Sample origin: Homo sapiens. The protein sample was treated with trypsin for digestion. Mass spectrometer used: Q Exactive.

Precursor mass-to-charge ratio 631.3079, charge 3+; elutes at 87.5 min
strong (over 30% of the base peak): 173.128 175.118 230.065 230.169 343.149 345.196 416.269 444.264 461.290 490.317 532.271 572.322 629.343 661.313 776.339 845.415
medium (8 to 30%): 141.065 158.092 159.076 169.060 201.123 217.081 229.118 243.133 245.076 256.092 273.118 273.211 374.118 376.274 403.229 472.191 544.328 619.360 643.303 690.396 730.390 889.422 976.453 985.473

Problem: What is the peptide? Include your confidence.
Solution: (tmt)-DVQGTDASLDEELDR 99%

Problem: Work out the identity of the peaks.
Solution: 141.065 (int GT-18), 158.092 (y1-17), 159.076 (int GT), 173.128 (int SL-28), 175.118 (y1), 201.123 (int SL), 217.081 (int TD), 229.118 (int LD), 230.169 (intact tag), 243.133 (int EL), 245.076 (int DE), 273.118 (y2-17), 345.196 (b1), 374.118 (int DEE), 403.229 (y3), 416.269 (a2), 444.264 (b2), 532.271 (y4), 544.328 (a3), 572.322 (b3), 629.343 (b4), 643.303 (y5-18), 661.313 (y5), 730.390 (b5), 776.339 (y6), 845.415 (b6), 889.422 (y7), 976.453 (y8), 985.473 (b8-18)

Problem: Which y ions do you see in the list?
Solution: y1, y3, y4, y5, y6, y7 and y8.

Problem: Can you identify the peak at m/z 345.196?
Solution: That's b1 at m/z 345.196, in other words the first residue (D), charge 1+.

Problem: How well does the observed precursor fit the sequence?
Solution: The calculated m/z comes out at 631.3076, for an error of +0.5 ppm.

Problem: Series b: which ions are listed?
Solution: b1, b2, b3, b4, b5 and b6.